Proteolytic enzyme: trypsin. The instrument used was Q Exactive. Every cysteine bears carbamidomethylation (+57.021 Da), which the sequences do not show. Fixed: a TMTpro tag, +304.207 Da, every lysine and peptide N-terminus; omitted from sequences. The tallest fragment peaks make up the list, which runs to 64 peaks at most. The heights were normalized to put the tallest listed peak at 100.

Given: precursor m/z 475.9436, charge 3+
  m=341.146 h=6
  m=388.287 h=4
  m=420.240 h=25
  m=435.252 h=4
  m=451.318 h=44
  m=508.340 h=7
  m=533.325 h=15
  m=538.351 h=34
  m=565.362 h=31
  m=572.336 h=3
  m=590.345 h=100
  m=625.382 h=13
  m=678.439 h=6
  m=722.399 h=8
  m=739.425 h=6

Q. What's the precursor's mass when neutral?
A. M = (m/z − 1.00728) × 3 = 1424.809 Da.

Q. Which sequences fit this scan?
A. {"DLGPNSSK": 0.99}

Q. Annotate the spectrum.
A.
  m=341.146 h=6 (?)
  m=388.287 h=4 (?)
  m=420.240 h=25 (b1+)
  m=435.252 h=4 (?)
  m=451.318 h=44 (y1+)
  m=508.340 h=7 (?)
  m=533.325 h=15 (b2+)
  m=538.351 h=34 (y2+)
  m=565.362 h=31 (?)
  m=572.336 h=3 (b3-H2O+)
  m=590.345 h=100 (b3+)
  m=625.382 h=13 (y3+)
  m=678.439 h=6 (?)
  m=722.399 h=8 (y4-NH3+)
  m=739.425 h=6 (y4+)